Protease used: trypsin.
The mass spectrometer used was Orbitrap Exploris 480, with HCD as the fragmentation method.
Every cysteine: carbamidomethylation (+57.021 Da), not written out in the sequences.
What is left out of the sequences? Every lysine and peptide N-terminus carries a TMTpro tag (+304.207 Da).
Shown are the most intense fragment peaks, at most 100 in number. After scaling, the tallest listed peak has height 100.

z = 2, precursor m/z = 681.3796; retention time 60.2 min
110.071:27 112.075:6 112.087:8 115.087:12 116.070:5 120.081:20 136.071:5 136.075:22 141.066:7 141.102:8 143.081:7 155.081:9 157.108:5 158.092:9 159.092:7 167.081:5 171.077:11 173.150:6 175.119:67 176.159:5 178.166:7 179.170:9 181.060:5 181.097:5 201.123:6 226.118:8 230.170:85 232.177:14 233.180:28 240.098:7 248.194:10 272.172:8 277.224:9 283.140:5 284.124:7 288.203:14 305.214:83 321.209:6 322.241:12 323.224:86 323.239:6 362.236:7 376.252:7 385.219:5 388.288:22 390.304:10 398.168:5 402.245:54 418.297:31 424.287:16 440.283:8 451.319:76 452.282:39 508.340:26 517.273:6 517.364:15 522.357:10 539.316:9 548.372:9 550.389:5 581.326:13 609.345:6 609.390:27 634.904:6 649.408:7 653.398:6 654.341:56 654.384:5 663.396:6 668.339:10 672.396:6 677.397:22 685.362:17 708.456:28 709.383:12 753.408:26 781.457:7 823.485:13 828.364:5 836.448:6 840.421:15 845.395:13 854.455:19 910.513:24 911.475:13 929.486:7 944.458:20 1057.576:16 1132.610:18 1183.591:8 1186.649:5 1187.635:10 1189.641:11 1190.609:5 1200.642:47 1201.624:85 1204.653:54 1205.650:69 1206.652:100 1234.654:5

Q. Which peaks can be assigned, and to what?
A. 175.12 y(1) +R, 288.20 y(2) +L, 402.25 y(3) +N, 517.27 y(4) +D, 685.36 y(6) +PA, 845.40 y(7) +C, 944.46 y(8) +V, 418.30 b(1) +L, 517.36 b(2) +V, 677.40 b(3) +C, 1187.64 b(8), 157.11 y(1)-H2O, 158.09 y(1)-NH3, 385.22 y(3)-NH3, 668.34 y(6)-NH3, 828.36 y(7)-NH3, 390.30 a(1), 649.41 a(3), 112.09 immonium R-NH3, 305.21 whole tag

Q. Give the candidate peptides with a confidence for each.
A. LVCPADNLR, near certain

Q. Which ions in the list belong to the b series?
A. b1, b2, b3 and b8.

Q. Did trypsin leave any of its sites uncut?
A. Missed cleavages: none.

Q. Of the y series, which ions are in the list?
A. y1, y2, y3, y4, y6, y7 and y8.